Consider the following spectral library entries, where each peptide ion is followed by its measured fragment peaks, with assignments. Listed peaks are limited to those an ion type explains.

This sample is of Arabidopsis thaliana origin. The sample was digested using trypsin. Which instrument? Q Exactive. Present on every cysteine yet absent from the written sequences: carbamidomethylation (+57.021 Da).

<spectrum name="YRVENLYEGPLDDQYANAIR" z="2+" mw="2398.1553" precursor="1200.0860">
<Mz>835.448 950.469 1056.496 1067.520 1124.541 1191.079 1275.639 1332.659 1449.704 1461.711 1564.728 1624.767 1851.902 1926.898 2225.048</Mz>
<y>43 43 6 37 7 82 9 72 89 13 100 21 23 16 33</y>
<annotation>"y7" "y8" "b18++" "b8" "b9" "precursor-H2O++" "y11" "y12" "b12" "y13" "b13" "y14" "y16" "b16" "b19"</annotation>
</spectrum>
Posterior probability: 99%

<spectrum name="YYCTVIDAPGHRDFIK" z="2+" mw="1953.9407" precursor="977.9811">
<Mz>487.165 570.209 588.209 659.291 669.274 678.388 687.284 734.904 814.926 872.490 915.396 951.517 968.969 969.528 1022.552 1040.567 1155.594 1268.678 1367.744 1468.806 1628.827</Mz>
<y>13 9 9 4 11 3 6 3 16 4 3 6 6 66 9 100 72 99 29 38 27</y>
<annotation>"b3" "b4-H2O" "b4" "a5" "b5-H2O" "y5" "b5" "y13++" "y14++" "y7" "b7" "y8-H2O" "precursor-H2O++" "y8" "y9-H2O" "y9" "y10" "y11" "y12" "y13" "y14"</annotation>
</spectrum>
Posterior probability: 99%